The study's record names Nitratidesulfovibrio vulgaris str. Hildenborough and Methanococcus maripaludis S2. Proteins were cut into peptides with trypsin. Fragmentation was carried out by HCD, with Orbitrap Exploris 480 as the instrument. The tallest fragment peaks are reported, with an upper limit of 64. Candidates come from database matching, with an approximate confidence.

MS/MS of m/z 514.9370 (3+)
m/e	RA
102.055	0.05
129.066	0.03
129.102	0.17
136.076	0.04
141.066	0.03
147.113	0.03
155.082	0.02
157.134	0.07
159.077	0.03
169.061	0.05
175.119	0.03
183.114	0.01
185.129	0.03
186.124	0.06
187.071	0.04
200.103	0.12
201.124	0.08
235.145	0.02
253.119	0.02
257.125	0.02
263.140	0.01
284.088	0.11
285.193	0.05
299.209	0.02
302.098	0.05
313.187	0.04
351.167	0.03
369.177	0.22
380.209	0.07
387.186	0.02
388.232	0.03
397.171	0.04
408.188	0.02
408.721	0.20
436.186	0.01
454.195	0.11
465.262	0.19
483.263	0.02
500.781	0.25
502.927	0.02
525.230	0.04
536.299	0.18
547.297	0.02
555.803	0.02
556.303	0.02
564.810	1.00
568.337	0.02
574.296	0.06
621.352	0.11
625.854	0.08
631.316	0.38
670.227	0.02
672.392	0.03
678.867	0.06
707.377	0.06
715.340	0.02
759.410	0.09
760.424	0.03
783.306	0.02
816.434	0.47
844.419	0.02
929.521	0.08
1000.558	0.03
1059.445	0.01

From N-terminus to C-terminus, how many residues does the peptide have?
It contains 16 residues.

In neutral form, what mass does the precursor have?
Subtract 1.00728 from the m/z and multiply the result by 3: 1541.789 Da.

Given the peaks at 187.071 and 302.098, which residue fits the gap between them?
The observed gap, 115.027, agrees with the residue mass of aspartate (D), 115.027.

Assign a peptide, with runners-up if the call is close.
1. EGDIGAAIGKGGENVR (confident)

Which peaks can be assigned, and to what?
102.055 is a1, 129.066 is internal-GA, 157.134 is internal-AI-CO, 159.077 is a2, 169.061 is b2-H2O, 175.119 is y1, 185.129 is internal-AI, 186.124 is internal-GK, 187.071 is b2, 200.103 is internal-GAA, 284.088 is b3-H2O, 299.209 is internal-IGK, 302.098 is b3, 313.187 is internal-IGAA, 380.209 is y7 2+, 388.232 is y3, 397.171 is b4-H2O, 408.721 is y8 2+, 454.195 is b5-H2O, 465.262 is y9 2+, 500.781 is y10 2+, 525.230 is b6-H2O, 536.299 is y11 2+, 555.803 is y12-H2O 2+, 556.303 is y12-H2O 2+ M+1, 564.810 is y12 2+, 574.296 is y5, 621.352 is y13 2+, 631.316 is y6, 678.867 is y14 2+, 707.377 is y15 2+, 759.410 is y7, 816.434 is y8, 929.521 is y9, 1000.558 is y10